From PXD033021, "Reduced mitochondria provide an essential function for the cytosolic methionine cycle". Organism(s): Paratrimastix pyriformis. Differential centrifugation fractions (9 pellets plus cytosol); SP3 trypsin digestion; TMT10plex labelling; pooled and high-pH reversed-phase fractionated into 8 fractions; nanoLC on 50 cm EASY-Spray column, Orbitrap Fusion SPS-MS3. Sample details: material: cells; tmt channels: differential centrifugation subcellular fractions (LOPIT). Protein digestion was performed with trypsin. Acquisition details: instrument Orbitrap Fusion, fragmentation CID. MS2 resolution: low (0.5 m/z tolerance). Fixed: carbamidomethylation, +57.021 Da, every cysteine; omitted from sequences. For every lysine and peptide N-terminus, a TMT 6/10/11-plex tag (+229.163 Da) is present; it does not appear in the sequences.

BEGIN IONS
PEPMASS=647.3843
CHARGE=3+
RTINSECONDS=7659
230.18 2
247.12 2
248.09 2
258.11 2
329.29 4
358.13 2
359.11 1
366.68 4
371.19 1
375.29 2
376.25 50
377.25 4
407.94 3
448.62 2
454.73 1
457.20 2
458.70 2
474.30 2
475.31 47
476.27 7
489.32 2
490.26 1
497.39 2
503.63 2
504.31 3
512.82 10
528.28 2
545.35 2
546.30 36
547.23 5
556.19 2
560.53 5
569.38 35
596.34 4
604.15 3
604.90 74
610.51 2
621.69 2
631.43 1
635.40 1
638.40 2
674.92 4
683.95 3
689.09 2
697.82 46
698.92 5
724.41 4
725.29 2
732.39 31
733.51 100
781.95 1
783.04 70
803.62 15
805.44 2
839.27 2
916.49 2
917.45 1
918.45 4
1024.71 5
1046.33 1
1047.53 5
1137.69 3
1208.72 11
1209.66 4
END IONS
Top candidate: VPALDNGQLAWAVK
How sure: almost certain
PTMs: only the fixed ones
Monoisotopic mass: 1939.1297 Da
Mass error: +0.7 ppm
Cleavages seen: 8 of 13
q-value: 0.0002
Species: Paratrimastix pyriformis
Observed mass: 1939.131 Da
Order taken from the database: P2-L4, D5-Q8
Annotation: y1 (376.25) | y2 (475.31) | y3 (546.30) | y4 (732.39) | y4 2+ (366.68) | y5 (803.62) | y6 (916.49) | b1 (329.29) | b4 (610.51) | b8 (1024.71) | b8 2+ (512.82) | b9 (1137.69) | b9 2+ (569.38) | b10 (1208.72) | b10 2+ (604.90) | b11 2+ (697.82) | b12 2+ (733.51) | b13 2+ (783.04) | b9-H2O 2+ (560.53) | b11-H2O 2+ (689.09) | b12-H2O 2+ (724.41) | y1 iso1 (377.25) | y2 iso1 (476.27) | y3 iso1 (547.23) | y6 iso1 (917.45) | b10 iso1 (1209.66)